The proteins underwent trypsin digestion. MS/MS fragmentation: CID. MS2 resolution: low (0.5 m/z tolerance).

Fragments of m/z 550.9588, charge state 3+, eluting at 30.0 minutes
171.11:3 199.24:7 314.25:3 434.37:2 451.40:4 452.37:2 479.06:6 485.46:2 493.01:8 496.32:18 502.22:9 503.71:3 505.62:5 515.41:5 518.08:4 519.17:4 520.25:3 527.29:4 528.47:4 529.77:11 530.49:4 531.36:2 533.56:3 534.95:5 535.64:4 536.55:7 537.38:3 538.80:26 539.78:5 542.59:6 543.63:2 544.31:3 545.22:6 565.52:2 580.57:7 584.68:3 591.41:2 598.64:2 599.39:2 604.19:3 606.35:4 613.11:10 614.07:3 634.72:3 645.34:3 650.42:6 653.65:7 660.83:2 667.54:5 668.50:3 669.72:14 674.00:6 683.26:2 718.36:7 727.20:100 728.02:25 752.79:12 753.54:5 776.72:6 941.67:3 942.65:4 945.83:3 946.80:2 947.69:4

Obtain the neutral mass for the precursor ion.
1649.855 Da. Working: subtract the proton mass 1.00728 from the m/z, then multiply by 3.

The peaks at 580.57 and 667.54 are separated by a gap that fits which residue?
Delta = 86.97; match: serine (S) (residue mass 87.03).

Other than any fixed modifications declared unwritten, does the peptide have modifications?
Yes, the peptide bears oxidation on M5 and a TMTpro tag on K11.

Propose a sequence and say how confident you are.
VVDLM[Oxidation]AHMASK[TMTpro]E
Assignment confidence: 95%

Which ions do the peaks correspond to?
y2 at 580.57 | y3 at 667.54 | y8(2+) at 613.11 | y9(2+) at 669.72 | y10(2+) at 727.20 | b2 at 199.24 | b6 at 645.34 | b9(2+) at 493.01 | b11(2+) at 752.79 | b11(3+) at 502.22 | b11-H2O(3+) at 496.32 | y3+i at 668.50

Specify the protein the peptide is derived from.
Glyceraldehyde-3-phosphate dehydrogenase (GAPDH, P04406), residues 324 to 335.

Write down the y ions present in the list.
y2, y3, y8, y9 and y10.

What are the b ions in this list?
b2, b6, b9 and b11.

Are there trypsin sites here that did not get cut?
Cleavage was missed after K11, for a total of 1.